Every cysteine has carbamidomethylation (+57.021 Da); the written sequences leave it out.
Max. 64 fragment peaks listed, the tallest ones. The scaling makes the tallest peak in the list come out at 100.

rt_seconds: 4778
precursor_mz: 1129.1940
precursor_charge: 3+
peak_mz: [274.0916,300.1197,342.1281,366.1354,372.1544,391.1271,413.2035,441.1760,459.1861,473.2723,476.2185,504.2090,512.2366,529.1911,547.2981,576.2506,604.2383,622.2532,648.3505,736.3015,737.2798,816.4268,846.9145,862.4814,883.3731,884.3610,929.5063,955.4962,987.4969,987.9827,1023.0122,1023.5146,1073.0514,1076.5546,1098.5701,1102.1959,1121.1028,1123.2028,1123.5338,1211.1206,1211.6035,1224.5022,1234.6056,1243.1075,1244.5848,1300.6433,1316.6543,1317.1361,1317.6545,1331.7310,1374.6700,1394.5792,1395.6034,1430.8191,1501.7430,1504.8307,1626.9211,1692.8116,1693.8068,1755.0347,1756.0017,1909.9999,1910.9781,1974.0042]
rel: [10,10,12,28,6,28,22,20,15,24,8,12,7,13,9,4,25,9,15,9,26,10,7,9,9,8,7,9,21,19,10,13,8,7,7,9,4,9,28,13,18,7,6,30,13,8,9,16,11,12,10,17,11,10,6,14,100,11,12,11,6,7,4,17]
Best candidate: QPYSYDFPEDVAPALGTSFSHM[Oxidation]LGATNPTQK [good]
Modifications: oxidation on M22
Formula: C151H221N37O50S
Calculated monoisotopic mass: 3384.5609 Da
Mass error: -0.2 ppm
Matched intensity: 47%
Bonds covered: 11 of 30
From protein: Complement C2 (C2, P06681)
Location: 206-236
Organism: Homo sapiens
Peak identities:
- SYD internal, 366.1354
- b_3-NH3, 372.1544
- b_4-NH3, 459.1861
- y_4, 473.2723
- b_4, 476.2185
- PEDVA internal, 512.2366
- b_5-NH3, 622.2532
- b_6-H2O, 736.3015
- b_6-NH3, 737.2798
- y_8, 816.4268
- y_16 2+, 846.9145
- b_7-H2O, 883.3731
- b_7-NH3, 884.3610
- y_9, 929.5063
- y_19-CH4SO 2+, 955.4962
- y_19 2+, 987.4969
- y_20 2+, 1023.0122
- y_20 2+ isotope, 1023.5146
- y_10, 1076.5546
- precursor-H2O 3+, 1123.2028
- precursor-NH3 3+, 1123.5338
- y_24-CH4SO 2+, 1211.1206
- b_10-H2O, 1224.5022
- y_24-NH3 2+, 1234.6056
- y_24 2+, 1243.1075
- y_12, 1300.6433
- y_25 2+, 1316.6543
- b_12-H2O, 1394.5792
- b_12-NH3, 1395.6034
- y_16, 1692.8116
- b_15, 1693.8068
- y_19-CH4SO, 1909.9999
- y_19, 1974.0042
Another precursor seems to contribute: TECIKPVVQEVLTITPFQR [z=2] - y_5 648.3505, y_7 862.4814, y_12 1430.8191, y_15 1755.0347

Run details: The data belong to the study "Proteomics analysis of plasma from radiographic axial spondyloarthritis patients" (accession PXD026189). The sample analysed here came from Homo sapiens. Sample conditions: material: depleted plasma; treatment: adalimumab; clinical group: axial spondyloarthritis, responder. The protease here was trypsin. Spectrometer: Q Exactive HF.